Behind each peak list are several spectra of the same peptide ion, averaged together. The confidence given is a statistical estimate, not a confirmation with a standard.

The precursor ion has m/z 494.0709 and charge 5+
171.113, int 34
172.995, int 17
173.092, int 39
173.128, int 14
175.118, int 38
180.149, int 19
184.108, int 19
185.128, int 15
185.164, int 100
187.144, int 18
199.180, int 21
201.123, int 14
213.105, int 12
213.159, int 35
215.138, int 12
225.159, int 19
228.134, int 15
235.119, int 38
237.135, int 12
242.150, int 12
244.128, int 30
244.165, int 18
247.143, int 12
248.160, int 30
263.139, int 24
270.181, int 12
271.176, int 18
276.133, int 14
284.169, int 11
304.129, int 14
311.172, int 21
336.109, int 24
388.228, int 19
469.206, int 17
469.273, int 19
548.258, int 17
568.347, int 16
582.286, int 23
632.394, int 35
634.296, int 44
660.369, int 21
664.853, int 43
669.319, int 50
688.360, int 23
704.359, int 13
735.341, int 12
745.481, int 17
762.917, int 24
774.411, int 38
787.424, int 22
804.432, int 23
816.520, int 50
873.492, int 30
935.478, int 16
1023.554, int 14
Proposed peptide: GLVAAGVYPNPVPHAHVVTTTTHK (fairly high)
Explained intensity: 25%; Protein: Serine hydroxymethyltransferase (glyA, P0A825); Taxon: Escherichia coli; Residues whose order the peaks leave open: G1-L2, A4-G6, Y8-N10, P11-V12, P13-A15, H16-V17, H23-K24
Peak labels: 171.113 [b2] | 184.108 [y3-H2O^2] | 228.134 [internal-AGV] | 235.119 [y4-NH3^2] | 242.150 [internal-VAA] | 270.181 [b3] | 284.169 [y2] | 311.172 [internal-NPV] | 469.273 [b6] | 568.347 [b7] | 664.853 [y12^2] | 688.360 [y6] | 762.917 [y14^2] | 787.424 [y7] | 1023.554 [y9]

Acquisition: Biological source: Escherichia coli. How were the ions fragmented? By HCD.